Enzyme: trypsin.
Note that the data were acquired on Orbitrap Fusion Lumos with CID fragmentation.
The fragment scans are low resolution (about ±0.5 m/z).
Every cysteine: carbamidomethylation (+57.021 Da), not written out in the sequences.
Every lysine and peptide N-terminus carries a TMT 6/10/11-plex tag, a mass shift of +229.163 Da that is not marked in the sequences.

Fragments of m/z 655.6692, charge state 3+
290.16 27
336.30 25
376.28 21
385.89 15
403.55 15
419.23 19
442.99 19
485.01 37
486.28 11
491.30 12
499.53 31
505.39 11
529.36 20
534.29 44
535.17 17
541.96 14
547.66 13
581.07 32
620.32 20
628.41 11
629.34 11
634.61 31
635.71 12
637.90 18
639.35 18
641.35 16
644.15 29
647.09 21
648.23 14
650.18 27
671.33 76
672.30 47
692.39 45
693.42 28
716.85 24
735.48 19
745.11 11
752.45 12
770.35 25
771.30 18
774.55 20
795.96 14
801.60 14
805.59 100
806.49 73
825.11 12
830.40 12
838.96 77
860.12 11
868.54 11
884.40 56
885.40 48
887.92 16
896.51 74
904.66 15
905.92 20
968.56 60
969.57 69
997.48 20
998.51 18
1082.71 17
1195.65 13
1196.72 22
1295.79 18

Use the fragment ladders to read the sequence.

The neutral mass of the precursor (m/z 655.6692, 3+) is 1963.986 Da.

y ions, from the C-terminus, starting at water plus a proton (19.018):
y2 290.16: +271.14 = a gap that fits D + R (order open)
y3 419.23: +129.07 = E
y4 534.29: +115.06 = D
y5 671.33: +137.04 = H
y6 770.35: +99.02 = V
y7 884.40: +114.05 = N
y8 997.48: +113.08 = L/I
Spacing between the final y ion and MH+: 967.51 = residues not identified by this step

b ions, from the N-terminus, starting at a proton (1.007):
b ion 529.36: +528.35 = a gap that fits L/I + W, after taking off the terminal +229.16 (order open)
b ion 692.39: +163.03 = Y
b ion 805.59: +113.20 = L/I
b ion 968.56: +162.97 = Y
b ion 1195.65: +227.09 = a gap that fits A + R, or L/I + N, or Q + V (order open)

Putting the steps together: [528.35]YLYLNVHDE[271.14]. This is not a full sequence. Leu and Ile weigh the same, so both are written L.

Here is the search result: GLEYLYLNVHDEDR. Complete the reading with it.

528.35 Da is [+229.1629]-GLE, whose residues add up to 528.311.
271.14 Da is DR, whose residues add up to 271.128.
The whole peptide comes to 1963.984 Da, against 1963.986 measured.

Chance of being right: 99%
Peak identities: 290.16 = y2; 419.23 = y3; 534.29 = y4; 671.33 = y5; 336.30 = y5 2+; 770.35 = y6; 385.89 = y6 2+; 884.40 = y7; 442.99 = y7 2+; 997.48 = y8; 499.53 = y8 2+; 581.07 = y9 2+; 529.36 = b3; 692.39 = b4; 805.59 = b5; 968.56 = b6; 1195.65 = b8; 535.17 = y4 isotope